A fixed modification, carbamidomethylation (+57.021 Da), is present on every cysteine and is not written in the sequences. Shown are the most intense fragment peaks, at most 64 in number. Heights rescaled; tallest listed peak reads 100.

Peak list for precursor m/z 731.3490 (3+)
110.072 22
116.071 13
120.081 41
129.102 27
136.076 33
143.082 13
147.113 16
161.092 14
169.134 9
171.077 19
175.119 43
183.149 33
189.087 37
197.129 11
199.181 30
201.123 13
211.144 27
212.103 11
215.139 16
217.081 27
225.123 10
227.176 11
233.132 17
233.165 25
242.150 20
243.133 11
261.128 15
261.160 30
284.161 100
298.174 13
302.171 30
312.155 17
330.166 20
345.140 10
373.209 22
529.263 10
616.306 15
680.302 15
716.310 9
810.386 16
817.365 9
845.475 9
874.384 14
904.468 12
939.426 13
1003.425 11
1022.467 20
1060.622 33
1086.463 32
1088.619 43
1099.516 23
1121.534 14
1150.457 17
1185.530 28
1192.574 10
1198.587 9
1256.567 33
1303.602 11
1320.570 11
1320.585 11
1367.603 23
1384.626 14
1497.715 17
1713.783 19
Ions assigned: 175.119 [y1], 680.302 [y6], 817.365 [y7], 874.384 [y8], 1003.425 [y9], 1150.457 [y10], 1320.570 [y12], 189.087 [b2], 302.171 [b3], 616.306 [y6-CH4SO], 810.386 [y8-CH4SO], 939.426 [y9-CH4SO], 1086.463 [y10-CH4SO], 1185.530 [y11-CH4SO], 1256.567 [y12-CH4SO], 1384.626 [y13-CH4SO], 716.310 [y13-NH3 2+], 1497.715 [y14-CH4SO], 1713.783 [y16-CH4SO], 171.077 [b2-H2O], 284.161 [b3-H2O], 161.092 [a2], 312.155 [int(ISE-H2O)], 330.166 [int(ISE)], 110.072 [immonium H]
Peptide call: STIISEIQAVM[Oxidation]EGHGM[Oxidation]SVDR - 90%
PTMs: oxidation on M11 and oxidation on M16
Calculated mass: 2191.0249 Da
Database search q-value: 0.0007
Stretches of unproven order: S1-T2, I4-Q8, A9-V10, G15-D19

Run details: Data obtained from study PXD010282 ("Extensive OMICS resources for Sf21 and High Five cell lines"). Species in the dataset: Spodoptera frugiperda and Trichoplusia ni. Sample conditions: strain: Sf21; material: cells; extract: tryptic peptides, high pH reversed-phase prefractionated; method: MaxQuant Andromeda peak list, HCD FTMS. Protease for the digest: trypsin. These are deconvoluted peaks, so an ion of higher charge, the precursor included, can appear at its 1+ m/z.